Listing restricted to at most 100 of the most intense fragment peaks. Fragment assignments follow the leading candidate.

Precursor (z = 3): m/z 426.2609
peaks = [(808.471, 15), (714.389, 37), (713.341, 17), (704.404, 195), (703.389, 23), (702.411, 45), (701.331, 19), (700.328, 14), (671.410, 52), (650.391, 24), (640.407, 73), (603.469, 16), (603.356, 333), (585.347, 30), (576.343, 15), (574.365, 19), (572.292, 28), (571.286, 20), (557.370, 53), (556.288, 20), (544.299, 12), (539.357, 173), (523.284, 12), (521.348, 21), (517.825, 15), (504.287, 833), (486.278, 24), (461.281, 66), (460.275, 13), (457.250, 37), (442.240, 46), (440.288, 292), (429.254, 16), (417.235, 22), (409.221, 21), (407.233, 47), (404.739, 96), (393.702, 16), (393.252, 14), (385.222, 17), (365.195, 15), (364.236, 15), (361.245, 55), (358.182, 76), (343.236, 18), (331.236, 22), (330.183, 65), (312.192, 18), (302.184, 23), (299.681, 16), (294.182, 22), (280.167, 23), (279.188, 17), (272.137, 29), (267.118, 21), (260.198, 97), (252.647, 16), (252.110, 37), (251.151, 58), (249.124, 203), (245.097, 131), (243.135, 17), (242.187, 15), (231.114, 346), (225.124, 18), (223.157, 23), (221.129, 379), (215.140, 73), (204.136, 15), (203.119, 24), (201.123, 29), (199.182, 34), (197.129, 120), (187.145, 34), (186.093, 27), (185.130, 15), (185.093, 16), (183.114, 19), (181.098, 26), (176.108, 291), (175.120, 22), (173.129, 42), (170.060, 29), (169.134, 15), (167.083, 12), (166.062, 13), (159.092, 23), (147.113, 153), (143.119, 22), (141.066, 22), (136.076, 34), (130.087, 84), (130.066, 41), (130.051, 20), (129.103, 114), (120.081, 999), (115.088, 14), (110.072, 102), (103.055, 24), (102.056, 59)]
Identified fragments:
| m/z | ion |
|---|---|
| 147.11 | y1 |
| 260.20 | y2 |
| 361.25 | y3 |
| 557.37 | y5 |
| 279.19 | y5 2+ |
| 671.41 | y6 |
| 808.47 | y7 |
| 404.74 | y7 2+ |
| 461.28 | y8 2+ |
| 517.83 | y9 2+ |
| 574.37 | y10 2+ |
| 243.14 | b2 |
| 129.10 | y1-H2O |
| 130.09 | y1-NH3 |
| 242.19 | y2-H2O |
| 343.24 | y3-H2O |
| 539.36 | y5-H2O |
| 225.12 | b2-H2O |
| 102.06 | a1 |
| 215.14 | a2 |
| 110.07 | imm H |
Sequence: ELILHNPVTLK - very strong
Chemical formula: C59H101N15O16
Monoisotopic mass: 1275.7551 Da
Share of listed intensity explained: 18%
Protein: Probable ATP-dependent RNA helicase DDX56 (DDX56, Q9NY93)
Protein's organism: Homo sapiens
Observed mass: 1275.761 Da
Probably co-isolated: FTVPM[Oxidation]LK [z=2] - b2 249.12, y3 407.23, y4 504.29, y5 603.36, y6 704.40

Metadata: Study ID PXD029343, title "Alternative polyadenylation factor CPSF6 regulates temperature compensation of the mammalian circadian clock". Organism of origin: Homo sapiens. Recorded for this sample: strain: U-2 OS; material: cells. Enzyme: trypsin. Fragmentation was carried out by HCD, with Q Exactive HF as the instrument.